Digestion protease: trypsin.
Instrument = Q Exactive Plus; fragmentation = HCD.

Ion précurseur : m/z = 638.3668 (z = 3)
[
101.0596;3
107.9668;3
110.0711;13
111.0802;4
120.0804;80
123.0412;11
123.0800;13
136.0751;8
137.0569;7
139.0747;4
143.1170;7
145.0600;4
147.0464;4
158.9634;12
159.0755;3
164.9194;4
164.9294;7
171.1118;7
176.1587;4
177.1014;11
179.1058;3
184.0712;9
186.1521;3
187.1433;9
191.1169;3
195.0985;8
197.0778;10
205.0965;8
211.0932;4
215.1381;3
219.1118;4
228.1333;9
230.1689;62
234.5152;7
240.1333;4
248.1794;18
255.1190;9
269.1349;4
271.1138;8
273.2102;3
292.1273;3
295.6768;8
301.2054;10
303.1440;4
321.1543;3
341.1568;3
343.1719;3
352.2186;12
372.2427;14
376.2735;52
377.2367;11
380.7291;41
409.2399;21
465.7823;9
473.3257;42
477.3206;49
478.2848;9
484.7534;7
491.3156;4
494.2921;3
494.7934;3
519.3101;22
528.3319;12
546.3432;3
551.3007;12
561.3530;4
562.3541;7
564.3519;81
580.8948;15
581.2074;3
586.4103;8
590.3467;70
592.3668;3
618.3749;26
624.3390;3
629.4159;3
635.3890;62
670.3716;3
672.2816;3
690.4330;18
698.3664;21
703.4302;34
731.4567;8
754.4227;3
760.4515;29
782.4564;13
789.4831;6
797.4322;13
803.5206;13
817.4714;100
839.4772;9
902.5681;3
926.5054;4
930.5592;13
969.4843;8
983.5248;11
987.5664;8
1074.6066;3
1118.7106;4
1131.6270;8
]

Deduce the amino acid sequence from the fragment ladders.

Converting the precursor at m/z 638.3668 (3+) to neutral mass gives 1912.079 Da.

The y series goes from the C-terminus, and its starting value is water plus a proton (19.018):
y1 376.2735: +357.2557 = K(+229.16)
y2 477.3206: +101.0471 = T
y3 564.3519: +87.0313 = S
y4 635.3890: +71.0371 = A
y5 782.4564: +147.0674 = F
y6 839.4772: +57.0208 = G
y7 926.5054: +87.0282 = S
y8 983.5248: +57.0194 = G
From the last y ion to the intact peptide (MH+): 929.56 = a gap, left open

b ladder (N-terminus first), start = proton (1.007):
b1 301.2054: +300.1981 = A with the terminal +229.16
b2 372.2427: +71.0373 = A
b3 519.3101: +147.0674 = F
b4 590.3467: +71.0366 = A
b5 703.4302: +113.0835 = L/I
b6 760.4515: +57.0213 = G
b7 817.4714: +57.0199 = G
b8 930.5592: +113.0878 = L/I
b10 1074.6066: +144.0474 = a gap, perhaps G + S
b11 1131.6270: +57.0204 = G

With a calculated mass of 1912.082 Da, (tmt)-AAFALGGLGSGFASTK(tmt) is the matched peptide. Caveat: nothing in these steps tells L from I.

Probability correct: 99%
Assignments:
  120.0804 imm F
  143.1170 LG-CO internal
  145.0600 GS internal
  159.0755 AS internal
  171.1118 LG internal
  177.1014 GF-CO internal
  191.1169 AF-CO internal
  205.0965 GF internal
  219.1118 AF internal
  228.1333 LGG internal
  230.1689 whole tag
  273.2102 a1
  292.1273 SGF internal
  301.2054 b1
  372.2427 b2
  376.2735 y1
  477.3206 y2
  491.3156 a3
  519.3101 b3
  546.3432 y3-H2O
  562.3541 a4
  564.3519 y3
  590.3467 b4
  635.3890 y4
  703.4302 b5
  760.4515 b6
  782.4564 y5
  817.4714 b7
  839.4772 y6
  926.5054 y7
  930.5592 b8
  983.5248 y8
  1074.6066 b10
  1131.6270 b11